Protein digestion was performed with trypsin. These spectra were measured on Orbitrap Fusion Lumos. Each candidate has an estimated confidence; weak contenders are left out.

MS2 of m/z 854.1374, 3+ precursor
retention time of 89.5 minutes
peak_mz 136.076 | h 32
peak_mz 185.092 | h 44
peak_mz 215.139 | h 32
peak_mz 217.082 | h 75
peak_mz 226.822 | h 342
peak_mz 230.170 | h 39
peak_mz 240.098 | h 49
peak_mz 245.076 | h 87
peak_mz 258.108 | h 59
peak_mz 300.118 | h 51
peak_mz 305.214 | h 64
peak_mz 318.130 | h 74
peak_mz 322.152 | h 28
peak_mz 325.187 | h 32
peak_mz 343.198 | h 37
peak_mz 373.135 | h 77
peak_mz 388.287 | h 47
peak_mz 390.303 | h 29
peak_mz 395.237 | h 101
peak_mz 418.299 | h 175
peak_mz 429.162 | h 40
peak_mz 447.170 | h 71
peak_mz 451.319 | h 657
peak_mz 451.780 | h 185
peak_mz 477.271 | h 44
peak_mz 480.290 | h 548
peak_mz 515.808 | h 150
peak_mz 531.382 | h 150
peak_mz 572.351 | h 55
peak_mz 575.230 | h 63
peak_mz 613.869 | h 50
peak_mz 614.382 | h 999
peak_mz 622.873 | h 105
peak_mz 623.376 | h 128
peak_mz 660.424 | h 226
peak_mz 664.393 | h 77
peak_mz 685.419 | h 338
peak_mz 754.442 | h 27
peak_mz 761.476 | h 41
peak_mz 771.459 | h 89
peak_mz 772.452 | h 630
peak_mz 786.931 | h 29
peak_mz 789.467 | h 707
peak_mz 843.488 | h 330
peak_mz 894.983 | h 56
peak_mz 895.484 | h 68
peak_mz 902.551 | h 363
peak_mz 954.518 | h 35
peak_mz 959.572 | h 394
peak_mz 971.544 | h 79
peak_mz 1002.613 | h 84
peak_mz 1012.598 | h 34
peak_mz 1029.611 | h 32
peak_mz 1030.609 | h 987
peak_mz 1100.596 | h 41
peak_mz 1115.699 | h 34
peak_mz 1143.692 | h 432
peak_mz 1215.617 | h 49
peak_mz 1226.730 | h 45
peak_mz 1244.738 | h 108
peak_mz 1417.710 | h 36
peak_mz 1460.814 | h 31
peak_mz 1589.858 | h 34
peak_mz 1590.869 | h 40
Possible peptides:
1. (tmtpro)-LLEELGAITTDEQASAYK(tmtpro)	99%
PTMs: a TMTpro tag on the N-terminus and a TMTpro tag on K18 | Formula: C101[13C]14H188N22[15N]4O38 | Error: -1.0 ppm | Backbone bonds with an ion: 17 of 17 | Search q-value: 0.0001 | Observed mass: 2559.390 Da | Residues the ladder does not order: none
What each peak is:
peak_mz 136.076 | h 32 | label immonium Y
peak_mz 185.092 | h 44 | label unknown
peak_mz 215.139 | h 32 | label int(IT)
peak_mz 217.082 | h 75 | label int(TD)
peak_mz 226.822 | h 342 | label unknown
peak_mz 230.170 | h 39 | label unknown
peak_mz 240.098 | h 49 | label int(EQ-H2O)
peak_mz 245.076 | h 87 | label int(DE)
peak_mz 258.108 | h 59 | label int(EQ)
peak_mz 300.118 | h 51 | label int(TTD-H2O)
peak_mz 305.214 | h 64 | label tag ion
peak_mz 318.130 | h 74 | label int(TTD)
peak_mz 322.152 | h 28 | label unknown
peak_mz 325.187 | h 32 | label unknown
peak_mz 343.198 | h 37 | label int(GAIT)
peak_mz 373.135 | h 77 | label int(DEQ)
peak_mz 388.287 | h 47 | label unknown
peak_mz 390.303 | h 29 | label a1
peak_mz 395.237 | h 101 | label unknown
peak_mz 418.299 | h 175 | label b1
peak_mz 429.162 | h 40 | label unknown
peak_mz 447.170 | h 71 | label int(TTDE)
peak_mz 451.319 | h 657 | label y1
peak_mz 451.780 | h 185 | label unknown
peak_mz 477.271 | h 44 | label y6-H2O++
peak_mz 480.290 | h 548 | label unknown
peak_mz 515.808 | h 150 | label unknown
peak_mz 531.382 | h 150 | label b2
peak_mz 572.351 | h 55 | label unknown
peak_mz 575.230 | h 63 | label unknown
peak_mz 613.869 | h 50 | label unknown
peak_mz 614.382 | h 999 | label y2
peak_mz 622.873 | h 105 | label unknown
peak_mz 623.376 | h 128 | label unknown
peak_mz 660.424 | h 226 | label b3
peak_mz 664.393 | h 77 | label unknown
peak_mz 685.419 | h 338 | label y3
peak_mz 754.442 | h 27 | label y4-H2O
peak_mz 761.476 | h 41 | label a4
peak_mz 771.459 | h 89 | label b4-H2O
peak_mz 772.452 | h 630 | label y4
peak_mz 786.931 | h 29 | label unknown
peak_mz 789.467 | h 707 | label b4
peak_mz 843.488 | h 330 | label y5
peak_mz 894.983 | h 56 | label unknown
peak_mz 895.484 | h 68 | label unknown
peak_mz 902.551 | h 363 | label b5
peak_mz 954.518 | h 35 | label y6-NH3
peak_mz 959.572 | h 394 | label b6
peak_mz 971.544 | h 79 | label y6
peak_mz 1002.613 | h 84 | label a7
peak_mz 1012.598 | h 34 | label b7-H2O
peak_mz 1029.611 | h 32 | label unknown
peak_mz 1030.609 | h 987 | label b7
peak_mz 1100.596 | h 41 | label y7
peak_mz 1115.699 | h 34 | label a8
peak_mz 1143.692 | h 432 | label b8
peak_mz 1215.617 | h 49 | label y8
peak_mz 1226.730 | h 45 | label b9-H2O
peak_mz 1244.738 | h 108 | label b9
peak_mz 1417.710 | h 36 | label y10
peak_mz 1460.814 | h 31 | label b11
peak_mz 1589.858 | h 34 | label b12
peak_mz 1590.869 | h 40 | label b12 13C